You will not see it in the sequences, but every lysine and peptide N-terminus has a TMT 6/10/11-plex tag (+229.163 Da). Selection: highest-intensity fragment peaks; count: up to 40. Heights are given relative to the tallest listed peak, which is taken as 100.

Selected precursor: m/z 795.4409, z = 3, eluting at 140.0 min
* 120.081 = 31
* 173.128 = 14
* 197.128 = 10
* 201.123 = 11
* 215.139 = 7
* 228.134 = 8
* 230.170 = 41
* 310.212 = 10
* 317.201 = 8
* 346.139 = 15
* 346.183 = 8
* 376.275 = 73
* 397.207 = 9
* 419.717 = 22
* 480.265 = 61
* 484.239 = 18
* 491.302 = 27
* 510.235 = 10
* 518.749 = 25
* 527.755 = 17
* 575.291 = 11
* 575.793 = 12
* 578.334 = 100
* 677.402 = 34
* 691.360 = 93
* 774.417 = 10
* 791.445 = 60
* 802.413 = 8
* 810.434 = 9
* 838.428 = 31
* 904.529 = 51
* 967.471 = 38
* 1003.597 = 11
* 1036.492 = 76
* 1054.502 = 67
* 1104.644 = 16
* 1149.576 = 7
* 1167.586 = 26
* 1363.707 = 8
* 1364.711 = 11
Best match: SYPNFESIITVINVSDK, 0.99
Molecular formula: C103[13C]8H176N22[15N]2O33 | Mass error: -1.3 ppm | Backbone bonds with an ion: 15 of 16 | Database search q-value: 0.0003
Identified fragments:
* 120.081 = 31 (F immonium)
* 173.128 = 14 (internal SI-28)
* 197.128 = 10 (internal IT-18)
* 201.123 = 11 (internal SI)
* 215.139 = 7 (internal IT)
* 228.134 = 8 (internal IN)
* 230.170 = 41 (tag ion)
* 310.212 = 10 (n/a)
* 317.201 = 8 (b1)
* 346.139 = 15 (n/a)
* 346.183 = 8 (n/a)
* 376.275 = 73 (y1)
* 397.207 = 9 (n/a)
* 419.717 = 22 (n/a)
* 480.265 = 61 (b2)
* 484.239 = 18 (n/a)
* 491.302 = 27 (y2)
* 510.235 = 10 (n/a)
* 518.749 = 25 (n/a)
* 527.755 = 17 (n/a)
* 575.291 = 11 (n/a)
* 575.793 = 12 (n/a)
* 578.334 = 100 (y3)
* 677.402 = 34 (y4)
* 691.360 = 93 (b4)
* 774.417 = 10 (y5-17)
* 791.445 = 60 (y5)
* 802.413 = 8 (n/a)
* 810.434 = 9 (a5)
* 838.428 = 31 (b5)
* 904.529 = 51 (y6)
* 967.471 = 38 (b6)
* 1003.597 = 11 (y7)
* 1036.492 = 76 (b7-18)
* 1054.502 = 67 (b7)
* 1104.644 = 16 (y8)
* 1149.576 = 7 (b8-18)
* 1167.586 = 26 (b8)
* 1363.707 = 8 (b10-18)
* 1364.711 = 11 (b10-18 13C)

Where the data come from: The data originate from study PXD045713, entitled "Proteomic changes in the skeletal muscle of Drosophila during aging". This one is from Drosophila melanogaster. Sample details: run type: fraction series; strain: w1118; material: thorax (skeletal muscle), male; mixed conditions: age 1 week and 8 weeks; fraction: 3. Proteins were subjected to digestion with trypsin. Note that the data were acquired on Orbitrap Fusion with HCD fragmentation.